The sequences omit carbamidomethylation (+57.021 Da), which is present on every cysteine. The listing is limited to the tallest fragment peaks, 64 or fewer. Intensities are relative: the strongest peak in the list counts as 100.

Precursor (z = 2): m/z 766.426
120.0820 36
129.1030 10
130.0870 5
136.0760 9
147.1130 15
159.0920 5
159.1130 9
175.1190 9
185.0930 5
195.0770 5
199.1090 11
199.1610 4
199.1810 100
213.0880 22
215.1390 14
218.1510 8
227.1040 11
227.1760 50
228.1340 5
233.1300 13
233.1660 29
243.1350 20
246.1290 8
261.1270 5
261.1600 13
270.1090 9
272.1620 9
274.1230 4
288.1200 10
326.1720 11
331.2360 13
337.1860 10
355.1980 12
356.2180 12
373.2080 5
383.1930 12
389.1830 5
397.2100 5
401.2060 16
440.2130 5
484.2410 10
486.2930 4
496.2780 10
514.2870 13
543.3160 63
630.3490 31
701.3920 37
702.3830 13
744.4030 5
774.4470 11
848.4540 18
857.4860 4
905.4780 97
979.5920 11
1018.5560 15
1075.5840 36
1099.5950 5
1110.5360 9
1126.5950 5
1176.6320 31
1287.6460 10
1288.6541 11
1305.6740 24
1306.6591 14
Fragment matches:
| m/z | ion |
|---|---|
| 120.0820 | Imm-F |
| 129.1030 | y1-H2O |
| 130.0870 | y1-NH3 |
| 147.1130 | y1 |
| 185.0930 | int(SP) |
| 199.1810 | a2 |
| 213.0880 | int(PD) |
| 215.1390 | int(IE-CO) |
| 218.1510 | y2 |
| 227.1760 | b2 |
| 228.1340 | int(GIG) |
| 243.1350 | int(IE) |
| 270.1090 | int(ETG-H2O) |
| 272.1620 | int(TGI) |
| 288.1200 | int(ETG) |
| 326.1720 | int(PDL) |
| 331.2360 | y3 |
| 356.2180 | b3 |
| 397.2100 | int(PDLA) |
| 401.2060 | int(IETG) |
| 486.2930 | a5 |
| 496.2780 | b5-H2O |
| 514.2870 | b5 |
| 543.3160 | y5 |
| 630.3490 | y6 |
| 701.3920 | y7 |
| 848.4540 | y8 |
| 905.4780 | y9 |
| 1018.5560 | y10 |
| 1075.5840 | y11 |
| 1176.6320 | y12 |
| 1288.6541 | y13-NH3 |
| 1305.6740 | y13 |
First choice: IIETGIGFASPDLAK
Reliability: confident
PTMs: none | Explained intensity: 73% | Bonds covered: 12 of 14 | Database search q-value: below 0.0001 | Measured neutral mass: 1530.837 Da

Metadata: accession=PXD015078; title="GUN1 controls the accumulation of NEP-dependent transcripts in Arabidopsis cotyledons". The sample material stems from Arabidopsis thaliana. Conditions of this sample: strain: Col-0; genotype: wild type; material: seedlings (cotyledons); treatment: lincomycin; time: 6 days after sowing; extract: soluble protein fraction. Proteins were cut into peptides with trypsin. What were the spectra measured on? Q Exactive.